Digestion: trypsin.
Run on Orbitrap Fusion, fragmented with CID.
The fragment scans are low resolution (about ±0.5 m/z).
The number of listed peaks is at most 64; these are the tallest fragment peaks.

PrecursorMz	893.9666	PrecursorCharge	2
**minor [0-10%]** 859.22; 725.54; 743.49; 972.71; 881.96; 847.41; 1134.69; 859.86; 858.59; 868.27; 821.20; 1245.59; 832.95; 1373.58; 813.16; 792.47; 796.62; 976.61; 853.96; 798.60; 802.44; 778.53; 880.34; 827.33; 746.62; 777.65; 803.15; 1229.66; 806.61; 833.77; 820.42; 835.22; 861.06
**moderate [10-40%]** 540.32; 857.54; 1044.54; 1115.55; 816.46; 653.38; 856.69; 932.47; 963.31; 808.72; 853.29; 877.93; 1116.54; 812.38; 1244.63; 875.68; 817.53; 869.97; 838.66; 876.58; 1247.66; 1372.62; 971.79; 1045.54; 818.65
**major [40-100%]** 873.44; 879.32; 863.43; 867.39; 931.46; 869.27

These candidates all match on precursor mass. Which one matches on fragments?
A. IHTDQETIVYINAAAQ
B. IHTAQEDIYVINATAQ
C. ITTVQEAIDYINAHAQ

ITTVQEAIDYINAHAQ, labeled C. b and y ions with a match: 1 for A, 2 for B and 14 for C.

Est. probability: 0.99
Matched peaks:
* 540.32 = y5
* 653.38 = y6
* 725.54 = b7-H2O
* 743.49 = b7
* 816.46 = y7
* 817.53 = y7 M+1
* 931.46 = y8
* 932.47 = y8 M+1
* 1044.54 = y9
* 1045.54 = y9 M+1
* 1115.55 = y10
* 1134.69 = b10
* 1229.66 = b11-H2O
* 1244.63 = y11
* 1245.59 = y11 M+1
* 1247.66 = b11
* 1372.62 = y12
* 1373.58 = y12 M+1